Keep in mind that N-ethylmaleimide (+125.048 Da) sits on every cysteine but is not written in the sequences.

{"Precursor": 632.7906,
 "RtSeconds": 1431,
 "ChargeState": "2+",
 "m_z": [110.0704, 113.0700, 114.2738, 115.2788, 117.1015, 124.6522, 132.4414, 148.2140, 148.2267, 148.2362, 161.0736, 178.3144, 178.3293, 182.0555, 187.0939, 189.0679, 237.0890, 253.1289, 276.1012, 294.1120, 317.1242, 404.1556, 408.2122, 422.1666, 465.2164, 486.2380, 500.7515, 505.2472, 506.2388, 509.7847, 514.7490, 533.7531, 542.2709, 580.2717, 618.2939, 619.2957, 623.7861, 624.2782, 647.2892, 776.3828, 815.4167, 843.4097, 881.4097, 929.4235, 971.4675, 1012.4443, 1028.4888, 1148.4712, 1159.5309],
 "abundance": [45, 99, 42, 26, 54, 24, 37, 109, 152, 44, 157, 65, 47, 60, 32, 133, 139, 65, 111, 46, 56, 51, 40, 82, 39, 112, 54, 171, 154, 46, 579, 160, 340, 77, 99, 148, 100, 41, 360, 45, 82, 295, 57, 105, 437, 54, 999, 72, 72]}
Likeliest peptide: VH[+15.9949]EGAHPVQGMS
Confidence: likely, 75%
Measured neutral mass: 1263.567 Da
Assigned peaks: immonium H = 110.0704, int. GM-CO = 161.0736, int. GM = 189.0679, y2 = 237.0890, b2 = 253.1289, y3-H2O = 276.1012, y3 = 294.1120, y4-H2O = 404.1556, y4 = 422.1666, b9^2 = 486.2380, b10-NH3^2 = 506.2388, b10^2 = 514.7490, b11^2 = 580.2717, y6 = 618.2939, a6 = 619.2957, p-H2O^2 = 623.7861, p-NH3^2 = 624.2782, b6 = 647.2892, a8 = 815.4167, b8 = 843.4097, b9 = 971.4675, y10 = 1012.4443, b10 = 1028.4888, y11-NH3 = 1148.4712, b11 = 1159.5309

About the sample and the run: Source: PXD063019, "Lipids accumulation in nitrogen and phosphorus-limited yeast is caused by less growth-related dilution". Organisms in this study: Yarrowia lipolytica and Rhodotorula toruloides. The sample: strain: IFO0880; material: cells; method: label-free data-dependent acquisition, Orbitrap Fusion Lumos. The digestion used trypsin. Method used for fragmentation: HCD.